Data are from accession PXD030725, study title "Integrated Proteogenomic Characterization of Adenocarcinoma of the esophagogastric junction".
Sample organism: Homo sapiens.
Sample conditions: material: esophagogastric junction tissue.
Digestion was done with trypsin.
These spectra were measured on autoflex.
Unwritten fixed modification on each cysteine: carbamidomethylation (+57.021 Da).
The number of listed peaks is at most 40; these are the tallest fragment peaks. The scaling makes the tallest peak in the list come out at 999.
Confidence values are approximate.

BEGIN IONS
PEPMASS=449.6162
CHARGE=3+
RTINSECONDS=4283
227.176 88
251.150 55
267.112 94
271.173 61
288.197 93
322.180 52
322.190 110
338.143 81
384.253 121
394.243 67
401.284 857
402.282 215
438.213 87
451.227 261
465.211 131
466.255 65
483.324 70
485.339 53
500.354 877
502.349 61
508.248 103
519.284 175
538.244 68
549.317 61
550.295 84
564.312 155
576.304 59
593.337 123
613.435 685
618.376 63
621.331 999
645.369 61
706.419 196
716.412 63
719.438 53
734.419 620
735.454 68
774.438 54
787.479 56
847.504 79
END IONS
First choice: LAHELGLLVILR, 99%
PTMs: none
Formula: C63H111N17O15
Cleavages seen: 7 of 11
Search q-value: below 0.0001
Protein match: Beta-galactosidase (GLB1, P16278)
Precursor neutral mass: 1345.827 Da
Order not shown by the fragments: L1-H3, I10-R12
Fragment annotation: {"227.176": "int(LL)", "271.173": "y(2)-NH3", "322.190": "b(3)", "338.143": "int(AHE)", "384.253": "y(3)-NH3", "401.284": "y(3)", "451.227": "b(4)", "483.324": "y(4)-NH3", "500.354": "y(4)", "564.312": "b(5)", "593.337": "a(6)", "613.435": "y(5)", "621.331": "b(6)", "706.419": "a(7)", "716.412": "b(7)-H2O", "734.419": "b(7)", "847.504": "b(8)"}